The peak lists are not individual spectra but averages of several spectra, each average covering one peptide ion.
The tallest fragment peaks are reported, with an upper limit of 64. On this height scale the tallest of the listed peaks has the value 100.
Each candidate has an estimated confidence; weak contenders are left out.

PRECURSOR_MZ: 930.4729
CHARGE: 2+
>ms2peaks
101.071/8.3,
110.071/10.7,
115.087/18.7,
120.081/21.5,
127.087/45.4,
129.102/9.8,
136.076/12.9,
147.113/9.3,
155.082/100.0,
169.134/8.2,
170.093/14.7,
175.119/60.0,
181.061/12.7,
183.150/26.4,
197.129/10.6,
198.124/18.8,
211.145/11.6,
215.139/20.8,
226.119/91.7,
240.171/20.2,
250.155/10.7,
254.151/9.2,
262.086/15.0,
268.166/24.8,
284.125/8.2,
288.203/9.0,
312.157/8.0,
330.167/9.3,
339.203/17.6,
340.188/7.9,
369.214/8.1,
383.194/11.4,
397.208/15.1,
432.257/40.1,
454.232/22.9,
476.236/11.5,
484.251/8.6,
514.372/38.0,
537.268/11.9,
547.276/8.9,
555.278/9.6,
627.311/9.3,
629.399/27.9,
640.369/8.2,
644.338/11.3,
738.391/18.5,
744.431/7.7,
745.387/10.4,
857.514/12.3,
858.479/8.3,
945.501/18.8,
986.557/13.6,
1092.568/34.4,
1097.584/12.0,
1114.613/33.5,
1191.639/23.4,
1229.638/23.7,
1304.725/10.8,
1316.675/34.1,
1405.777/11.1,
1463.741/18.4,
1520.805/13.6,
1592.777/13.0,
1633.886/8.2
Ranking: {"GPIEFSN(+0.98)QELDDLIIR": "99%"}
Mods: deamidation on N7
Explained intensity: 49%
Protein: Glutamate--tRNA ligase (gltX, P04805)
Residues: 158-173
Species: Escherichia coli
Stretches of unproven order: G1-P2
Annotated peaks:
m/z 175.12: y1
m/z 288.20: y2
m/z 514.37: y4
m/z 629.40: y5
m/z 744.43: y6
m/z 857.51: y7
m/z 986.56: y8
m/z 1114.61: y9
m/z 1229.64: y10
m/z 1316.68: y11
m/z 1463.74: y12
m/z 1592.78: y13
m/z 155.08: b2
m/z 268.17: b3
m/z 397.21: b4
m/z 1097.58: y9-NH3
m/z 250.16: b3-H2O
m/z 127.09: a2
m/z 240.17: a3
m/z 369.21: a4
m/z 183.15: int PI-CO
m/z 211.15: int PI
m/z 340.19: int PIE
m/z 101.07: Q immonium
m/z 120.08: F immonium

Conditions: The sample analysed here came from Escherichia coli. Fragment ions were generated by HCD.